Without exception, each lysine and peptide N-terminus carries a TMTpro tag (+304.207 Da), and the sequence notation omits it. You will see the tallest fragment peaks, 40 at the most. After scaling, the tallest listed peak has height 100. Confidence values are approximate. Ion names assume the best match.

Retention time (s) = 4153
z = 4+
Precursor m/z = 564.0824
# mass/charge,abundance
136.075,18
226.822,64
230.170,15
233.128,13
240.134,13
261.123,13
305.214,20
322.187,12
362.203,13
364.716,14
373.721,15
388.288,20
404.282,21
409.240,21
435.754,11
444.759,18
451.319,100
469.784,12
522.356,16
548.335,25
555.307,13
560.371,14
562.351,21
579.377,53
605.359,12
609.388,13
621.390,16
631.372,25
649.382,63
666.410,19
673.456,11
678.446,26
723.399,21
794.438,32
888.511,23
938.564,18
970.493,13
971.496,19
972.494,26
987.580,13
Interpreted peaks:
y1 +K 451.319
y2 +Q 579.377
y3 +V 678.446
y5 +PY 938.564
y5(2+) 469.784
b1 +V 404.282
b3 +SG 548.335
b4 +T 649.382
b7 +PAA 888.511
b8 +V 987.580
y2-NH3 562.351
b4-H2O 631.372
a4 621.390
int PY-CO 233.128
int PAA 240.134
int PY 261.123
immonium Y 136.075
tag ion 305.214
Peptide: VSGTPAAVINTPYVQK [99%]
PTMs: only the fixed ones | Molecular formula: C90[13C]14H171N21[15N]4O29 | Monoisotopic mass: 2252.3026 Da | Precursor error: -0.9 ppm | Backbone bonds with an ion: 9 of 15 | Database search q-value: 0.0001 | From protein: 2-nitropropane dioxygenase (Bd2156, Q6ML62) | Location: 231-246 | Protein's organism: Bdellovibrio bacteriovorus | Order taken from the database: S2-G3, P5-A7, I9-T11, P12-Y13

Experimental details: The sample was obtained from Bdellovibrio bacteriovorus HD100. Cell pellets boiled in SDS/DTT, SP3 cleanup, trypsin digestion, TMTpro 18-plex labelling with pooled reference, high-pH reversed-phase prefractionation into 9 pools, nano-LC C18 DDA on Orbitrap with HCD. The sample: strain: HD100 and K-12 MG1655; material: cell pellet; genotype: wild type; medium: Ca/HEPES buffer. The digesting enzyme was trypsin. Run on Orbitrap Fusion Lumos.